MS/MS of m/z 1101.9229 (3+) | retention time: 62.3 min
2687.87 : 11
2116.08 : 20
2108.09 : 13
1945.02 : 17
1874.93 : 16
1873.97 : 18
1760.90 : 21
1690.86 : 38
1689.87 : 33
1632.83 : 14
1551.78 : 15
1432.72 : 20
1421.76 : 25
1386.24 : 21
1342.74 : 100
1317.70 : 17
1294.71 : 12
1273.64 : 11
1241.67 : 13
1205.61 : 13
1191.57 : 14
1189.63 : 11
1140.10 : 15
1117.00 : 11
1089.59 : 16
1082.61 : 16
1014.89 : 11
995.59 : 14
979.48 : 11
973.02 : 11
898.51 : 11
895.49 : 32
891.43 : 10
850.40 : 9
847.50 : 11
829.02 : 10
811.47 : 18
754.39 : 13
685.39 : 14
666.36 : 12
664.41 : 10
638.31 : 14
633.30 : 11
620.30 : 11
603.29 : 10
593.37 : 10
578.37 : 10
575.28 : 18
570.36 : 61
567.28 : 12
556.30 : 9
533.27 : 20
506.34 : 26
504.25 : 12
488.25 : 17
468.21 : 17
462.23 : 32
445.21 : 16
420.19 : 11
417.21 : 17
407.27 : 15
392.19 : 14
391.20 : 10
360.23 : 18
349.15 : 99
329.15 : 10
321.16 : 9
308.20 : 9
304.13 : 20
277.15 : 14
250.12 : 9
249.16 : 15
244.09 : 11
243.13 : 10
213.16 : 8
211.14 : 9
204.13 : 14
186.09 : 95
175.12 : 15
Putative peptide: ANYLASPPLVVAYALAGTVDIDFEKDPIGVGK
Confidence: confident
Alternative assignments: none close
PTMs: none; Chemical formula: C153H239N35O46; Error: +0.9 ppm; Share of listed intensity explained: 48%; Backbone bonds with an ion: 18 of 31; Measured neutral mass: 3302.747 Da; Residues whose order the peaks leave open: A1-N2, P7-A12, T18-V19, I21-D22, F23-K25, P27-I28, G29-V30, G31-K32
Interpreted peaks: 186.09 is b2, 204.13 is y2, 211.14 is PL internal, 213.16 is LV internal, 249.16 is YL-CO internal, 277.15 is YL internal, 308.20 is PPL internal, 321.16 is a3, 349.15 is b3, 360.23 is y4, 407.27 is PPLV internal, 445.21 is b4-NH3, 462.23 is b4, 506.34 is PPLVV internal, 533.27 is b5, 570.36 is y6, 620.30 is b6, 685.39 is y7, 973.02 is y19++, 1089.59 is y10, 1317.70 is y12, 1386.24 is y27++, 1421.76 is y28++, 1432.72 is y13, 1632.83 is y15, 1689.87 is y16, 1760.90 is y17, 1873.97 is y18, 1945.02 is y19, 2108.09 is y20

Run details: Species: Nicotiana benthamiana. Sample details: material: leaf; treatment: biotin labelling; time: 2 h; extract: streptavidin enrichment of biotinylated proteins. The peptides result from digestion with trypsin. MS instrument: Q Exactive | fragmentation: HCD.